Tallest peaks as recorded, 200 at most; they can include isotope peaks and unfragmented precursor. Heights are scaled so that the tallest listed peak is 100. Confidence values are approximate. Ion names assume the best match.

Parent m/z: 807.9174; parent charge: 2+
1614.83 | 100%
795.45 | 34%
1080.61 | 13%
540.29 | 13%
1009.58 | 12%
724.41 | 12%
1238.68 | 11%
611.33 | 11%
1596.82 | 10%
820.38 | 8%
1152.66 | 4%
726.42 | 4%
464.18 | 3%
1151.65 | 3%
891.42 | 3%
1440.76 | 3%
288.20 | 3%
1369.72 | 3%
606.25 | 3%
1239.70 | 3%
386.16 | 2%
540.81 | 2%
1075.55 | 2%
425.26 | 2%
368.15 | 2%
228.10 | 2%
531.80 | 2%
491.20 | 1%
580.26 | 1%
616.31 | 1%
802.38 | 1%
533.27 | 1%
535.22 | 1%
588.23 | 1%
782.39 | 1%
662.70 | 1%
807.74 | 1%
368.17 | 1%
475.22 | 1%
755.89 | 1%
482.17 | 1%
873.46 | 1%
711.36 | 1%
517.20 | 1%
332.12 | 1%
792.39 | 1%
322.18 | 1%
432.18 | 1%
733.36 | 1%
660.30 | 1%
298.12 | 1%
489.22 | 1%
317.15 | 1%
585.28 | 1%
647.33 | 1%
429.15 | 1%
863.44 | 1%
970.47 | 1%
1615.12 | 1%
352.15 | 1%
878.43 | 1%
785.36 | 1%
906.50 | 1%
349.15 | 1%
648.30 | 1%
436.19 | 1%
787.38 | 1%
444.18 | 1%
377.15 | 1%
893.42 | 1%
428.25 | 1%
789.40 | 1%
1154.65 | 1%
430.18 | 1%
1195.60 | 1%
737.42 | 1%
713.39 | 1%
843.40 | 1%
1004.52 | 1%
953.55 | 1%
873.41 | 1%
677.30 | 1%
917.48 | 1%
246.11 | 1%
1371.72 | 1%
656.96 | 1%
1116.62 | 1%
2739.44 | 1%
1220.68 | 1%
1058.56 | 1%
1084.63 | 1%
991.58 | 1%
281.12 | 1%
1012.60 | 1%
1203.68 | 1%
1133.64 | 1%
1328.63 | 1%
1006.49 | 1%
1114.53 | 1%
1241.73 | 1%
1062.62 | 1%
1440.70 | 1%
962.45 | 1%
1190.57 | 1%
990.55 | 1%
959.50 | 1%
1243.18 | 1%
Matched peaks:
1614.83: p
795.45: y7
1080.61: y9
540.29: y4
1009.58: y8
724.41: y6
1238.68: y11
611.33: y5
820.38: b8
464.18: b5
1151.65: y10
891.42: b9
1440.76: y13
288.20: y2
1369.72: y12
606.25: b7
540.81: y9++
1075.55: b11
425.26: y3
228.10: b3-H2O
531.80: y9-H2O++
802.38: b8-H2O
535.22: b6
755.89: y14-NH3++
517.20: b6-H2O
792.39: a8
349.15: a4
377.15: b4
428.25: internal AAK[hydroxyisobutyryl]A
873.41: b9-H2O
246.11: b3
1220.68: y11-H2O
991.58: y8-H2O
1133.64: y10-H2O
1440.70: b14
1190.57: b12
Match: SSAMSAAK[hydroxyisobutyryl]AIADHIR (prob. 0.90)
Elemental formula: C67H115N21O23S; Monoisotopic mass: 1613.8195 Da; Explained intensity: 77%; Backbone bonds with an ion: 13 of 14; Organism: Mus musculus; Neutral mass: 1613.820 Da; Specificity: one end was not made by the enzyme; Order not fixed by the main ion series: none

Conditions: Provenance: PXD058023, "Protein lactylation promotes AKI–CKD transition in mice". Source species: Mus musculus. Conditions of this sample: material: kidney. Digestion enzyme: trypsin. Acquisition was done on timsTOF Pro. Note that fragments of known charge are reported as if singly charged.